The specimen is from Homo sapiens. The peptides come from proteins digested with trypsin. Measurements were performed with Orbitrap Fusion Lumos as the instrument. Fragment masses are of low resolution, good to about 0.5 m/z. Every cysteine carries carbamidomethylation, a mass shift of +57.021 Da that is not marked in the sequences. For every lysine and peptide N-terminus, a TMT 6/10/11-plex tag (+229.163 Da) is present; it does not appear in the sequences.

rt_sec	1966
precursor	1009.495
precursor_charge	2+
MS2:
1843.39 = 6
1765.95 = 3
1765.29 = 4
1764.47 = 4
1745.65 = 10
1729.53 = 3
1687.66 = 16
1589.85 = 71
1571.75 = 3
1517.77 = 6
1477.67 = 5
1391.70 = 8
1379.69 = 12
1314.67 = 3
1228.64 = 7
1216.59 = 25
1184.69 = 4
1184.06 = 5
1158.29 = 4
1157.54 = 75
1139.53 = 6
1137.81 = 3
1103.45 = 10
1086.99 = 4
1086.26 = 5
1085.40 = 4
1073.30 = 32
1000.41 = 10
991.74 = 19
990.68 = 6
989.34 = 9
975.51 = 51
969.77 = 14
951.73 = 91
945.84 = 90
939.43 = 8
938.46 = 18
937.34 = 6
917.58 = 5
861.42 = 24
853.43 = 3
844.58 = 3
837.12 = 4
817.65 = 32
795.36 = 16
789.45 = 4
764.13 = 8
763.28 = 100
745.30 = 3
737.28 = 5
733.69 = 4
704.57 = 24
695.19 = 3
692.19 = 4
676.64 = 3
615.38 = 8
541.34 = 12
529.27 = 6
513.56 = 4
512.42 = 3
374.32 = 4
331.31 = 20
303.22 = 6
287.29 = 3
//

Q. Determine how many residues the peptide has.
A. 15 residues long.

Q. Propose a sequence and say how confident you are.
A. TPLYLQPDAYGS[Phospho]LDR (prob. 0.99)

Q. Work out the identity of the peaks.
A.
a1	303.22
b1	331.31
a3	513.56
y5-H3PO4	529.27
b3	541.34
a4	676.64
y6-H3PO4	692.19
b4	704.57
y7-H3PO4	763.28
y7-H3PO4 M+1	764.13
a5	789.45
y14-H3PO4++	795.36
b5	817.65
y7	861.42
a6	917.58
b6	945.84
y9-H3PO4	975.51
prec-H2O++	1000.41
y9	1073.30
y10-H3PO4	1103.45
b8-H2O	1139.53
b8	1157.54
y11-H3PO4	1216.59
b9	1228.64
y11	1314.67
y12-H3PO4	1379.69
b10	1391.70
y12	1477.67
b12-H3PO4	1517.77
y14-H3PO4	1589.85
y14	1687.66

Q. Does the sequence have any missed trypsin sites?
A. Missed cleavages: none.